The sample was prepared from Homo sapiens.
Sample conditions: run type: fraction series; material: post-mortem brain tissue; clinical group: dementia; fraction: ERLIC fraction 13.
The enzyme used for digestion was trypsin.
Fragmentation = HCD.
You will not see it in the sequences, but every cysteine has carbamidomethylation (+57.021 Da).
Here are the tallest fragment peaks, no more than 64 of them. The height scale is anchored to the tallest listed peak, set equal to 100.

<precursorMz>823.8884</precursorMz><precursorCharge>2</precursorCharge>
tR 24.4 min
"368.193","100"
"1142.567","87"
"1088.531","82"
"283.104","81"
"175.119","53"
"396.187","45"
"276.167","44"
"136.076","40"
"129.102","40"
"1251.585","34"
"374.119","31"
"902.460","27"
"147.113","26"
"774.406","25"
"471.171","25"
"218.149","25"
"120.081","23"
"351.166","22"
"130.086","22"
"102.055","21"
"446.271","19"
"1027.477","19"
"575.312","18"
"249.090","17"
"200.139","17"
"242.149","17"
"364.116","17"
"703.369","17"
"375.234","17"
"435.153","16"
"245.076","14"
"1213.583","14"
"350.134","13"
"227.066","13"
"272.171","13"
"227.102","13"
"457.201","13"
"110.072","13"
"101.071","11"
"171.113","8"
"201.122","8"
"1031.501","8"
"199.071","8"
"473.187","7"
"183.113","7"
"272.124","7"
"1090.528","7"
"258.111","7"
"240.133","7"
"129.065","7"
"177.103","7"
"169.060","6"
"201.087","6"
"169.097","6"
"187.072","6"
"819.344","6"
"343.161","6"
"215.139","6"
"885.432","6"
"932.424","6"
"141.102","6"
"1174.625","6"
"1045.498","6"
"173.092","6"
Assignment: (-17.03)-QGNIYGEQAQEAVTR - 99%
Mods: cyclisation to pyroglutamate on the N-terminus
Formula: C69H107N21O26
Calculated mass: 1645.7696 Da
Bond coverage: 13 of 14
Protein: Spectrin beta chain, non-erythrocytic 4 (SPTBN4, Q9H254)
Position in protein: 1268-1282
Organism: Homo sapiens
Stretches of unproven order: Q1-G2
Peak assignments:
"368.193","100" = a4
"1142.567","87" = unassigned
"1088.531","82" = y10
"283.104","81" = b3
"175.119","53" = y1
"396.187","45" = b4
"276.167","44" = y2
"136.076","40" = imm(Y)
"129.102","40" = unassigned
"1251.585","34" = y11
"374.119","31" = unassigned
"902.460","27" = y8
"147.113","26" = unassigned
"774.406","25" = y7
"471.171","25" = unassigned
"218.149","25" = unassigned
"120.081","23" = unassigned
"351.166","22" = unassigned
"130.086","22" = unassigned
"102.055","21" = imm(E)
"446.271","19" = y4
"1027.477","19" = unassigned
"575.312","18" = y5
"249.090","17" = unassigned
"200.139","17" = unassigned
"242.149","17" = unassigned
"364.116","17" = unassigned
"703.369","17" = y6
"375.234","17" = y3
"435.153","16" = unassigned
"245.076","14" = unassigned
"1213.583","14" = unassigned
"350.134","13" = internal YGE
"227.066","13" = unassigned
"272.171","13" = unassigned
"227.102","13" = unassigned
"457.201","13" = internal EQAQ
"110.072","13" = unassigned
"101.071","11" = imm(Q)
"171.113","8" = unassigned
"201.122","8" = unassigned
"1031.501","8" = y9
"199.071","8" = unassigned
"473.187","7" = unassigned
"183.113","7" = unassigned
"272.124","7" = unassigned
"1090.528","7" = unassigned
"258.111","7" = unassigned
"240.133","7" = unassigned
"129.065","7" = unassigned
"177.103","7" = unassigned
"169.060","6" = b2
"201.087","6" = unassigned
"169.097","6" = unassigned
"187.072","6" = unassigned
"819.344","6" = unassigned
"343.161","6" = unassigned
"215.139","6" = unassigned
"885.432","6" = y8-NH3
"932.424","6" = unassigned
"141.102","6" = unassigned
"1174.625","6" = unassigned
"1045.498","6" = unassigned
"173.092","6" = unassigned